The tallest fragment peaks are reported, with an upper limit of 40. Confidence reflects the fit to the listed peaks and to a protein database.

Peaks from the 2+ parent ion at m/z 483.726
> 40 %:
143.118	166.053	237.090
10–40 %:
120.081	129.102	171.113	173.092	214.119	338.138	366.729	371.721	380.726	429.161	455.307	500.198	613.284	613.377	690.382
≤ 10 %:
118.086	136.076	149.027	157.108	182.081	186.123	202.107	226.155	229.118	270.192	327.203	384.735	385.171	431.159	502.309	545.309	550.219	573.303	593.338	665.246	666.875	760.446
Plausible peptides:
#1 GLIDTETAM[Oxidation] (0.99)
Formula: C39H67N9O17S
Bond coverage: 4 of 8
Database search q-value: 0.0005
Protein match: 11-beta-hydroxysteroid dehydrogenase 1 (HSD11B1, P28845)
Residues: 216-224
Measured neutral mass: 965.437 Da
Order not shown by the fragments: G1-L2, I3-E6
Identified fragments:
| m/z | ion |
|---|---|
| 143.118 | a2 |
| 166.053 | y1 |
| 171.113 | b2 |
| 173.092 | y2-CH4SO |
| 229.118 | int. ID |
| 237.090 | y2 |
| 338.138 | y3 |
| 550.219 | y5-H2O |
| 665.246 | y6-H2O |

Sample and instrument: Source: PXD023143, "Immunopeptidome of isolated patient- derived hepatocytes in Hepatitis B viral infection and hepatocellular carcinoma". Sample source (organism): Homo sapiens. Sample conditions: extract: HLA-I bound peptides (immunoprecipitation). The samples were not digested with a protease. Instrument: Orbitrap Fusion Lumos; fragmentation: HCD.